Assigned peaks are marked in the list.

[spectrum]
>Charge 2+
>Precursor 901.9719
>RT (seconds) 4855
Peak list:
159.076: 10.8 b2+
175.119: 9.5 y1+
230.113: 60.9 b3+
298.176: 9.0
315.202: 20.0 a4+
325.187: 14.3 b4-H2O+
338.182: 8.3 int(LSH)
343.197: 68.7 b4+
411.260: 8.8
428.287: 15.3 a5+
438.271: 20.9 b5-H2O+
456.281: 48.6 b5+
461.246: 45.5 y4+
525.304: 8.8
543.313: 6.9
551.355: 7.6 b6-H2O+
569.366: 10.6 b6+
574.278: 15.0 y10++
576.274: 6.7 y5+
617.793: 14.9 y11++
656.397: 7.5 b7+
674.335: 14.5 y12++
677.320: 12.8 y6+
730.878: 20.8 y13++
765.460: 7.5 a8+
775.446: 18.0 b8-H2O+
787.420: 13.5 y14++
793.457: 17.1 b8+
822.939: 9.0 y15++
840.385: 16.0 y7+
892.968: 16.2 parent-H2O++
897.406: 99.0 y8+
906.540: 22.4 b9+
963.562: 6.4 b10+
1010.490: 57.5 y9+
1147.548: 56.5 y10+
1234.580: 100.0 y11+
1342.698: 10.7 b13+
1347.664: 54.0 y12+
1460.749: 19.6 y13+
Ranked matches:
  SAALLLSHLGYTDQASR - confident, 99%
Modifications: none | Precursor error: -1.7 ppm | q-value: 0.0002 | Source protein: Mitochondrial nad-homo-isocitrate dehydrogenase (A0A0F7SF13) | Position in protein: 318-334 | Precursor neutral mass: 1801.929 Da | Order taken from the database: S1-A2, Q14-S16

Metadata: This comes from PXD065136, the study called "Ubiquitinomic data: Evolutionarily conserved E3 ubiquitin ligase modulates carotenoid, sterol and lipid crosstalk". The sample material stems from Phaffia rhodozyma. Sample details: strain: CBS 6938; genotype: wild type; material: cells; time: 12 h culture; extract: K-ε-GG ubiquitin remnant peptide enrichment. Enzyme: trypsin. Peptides were fragmented with HCD and the spectra were recorded on Q Exactive HF-X.